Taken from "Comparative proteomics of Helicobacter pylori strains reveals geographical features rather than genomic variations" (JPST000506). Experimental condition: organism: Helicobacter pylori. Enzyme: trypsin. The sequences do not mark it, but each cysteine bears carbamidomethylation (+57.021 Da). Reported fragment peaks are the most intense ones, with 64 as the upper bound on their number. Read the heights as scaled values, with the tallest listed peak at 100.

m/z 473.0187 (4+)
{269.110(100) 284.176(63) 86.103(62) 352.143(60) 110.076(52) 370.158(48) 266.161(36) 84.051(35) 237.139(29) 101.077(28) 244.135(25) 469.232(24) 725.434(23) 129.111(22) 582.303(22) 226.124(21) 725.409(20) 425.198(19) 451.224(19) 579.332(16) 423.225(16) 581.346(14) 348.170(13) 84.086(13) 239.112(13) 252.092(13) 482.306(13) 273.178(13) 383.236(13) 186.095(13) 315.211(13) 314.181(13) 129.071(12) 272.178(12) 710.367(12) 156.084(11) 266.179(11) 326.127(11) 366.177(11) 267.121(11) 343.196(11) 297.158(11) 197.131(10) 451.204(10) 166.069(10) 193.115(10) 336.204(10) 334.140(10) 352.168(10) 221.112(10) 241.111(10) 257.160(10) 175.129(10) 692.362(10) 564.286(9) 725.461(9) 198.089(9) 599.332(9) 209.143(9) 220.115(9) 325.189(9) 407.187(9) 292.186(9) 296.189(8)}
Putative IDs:
- MHTVLQIGAGGVGSVVVHK | 99%
Mods: none
Molecular formula: C83H141N25O23S
Calculated mass: 1888.0353 Da
Precursor error: +5.5 ppm
Matched intensity: 44%
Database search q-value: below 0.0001
Observed mass: 1888.046 Da
Peak annotations: VGS-H2O internal = 226.124; a2+ = 241.111; VGS internal = 244.135; y2-H2O+ = 266.161; b2+ = 269.110; y2+ = 284.176; VVH internal = 336.204; VGSV internal = 343.196; b3-H2O+ = 352.143; b3+ = 370.158; y3+ = 383.236; b4-H2O+ = 451.204; b4+ = 469.232; y4+ = 482.306; b5-H2O+ = 564.286; y13-H2O++ = 581.346; b5+ = 582.303; b6-H2O+ = 692.362; b6+ = 710.367; y7+ = 725.434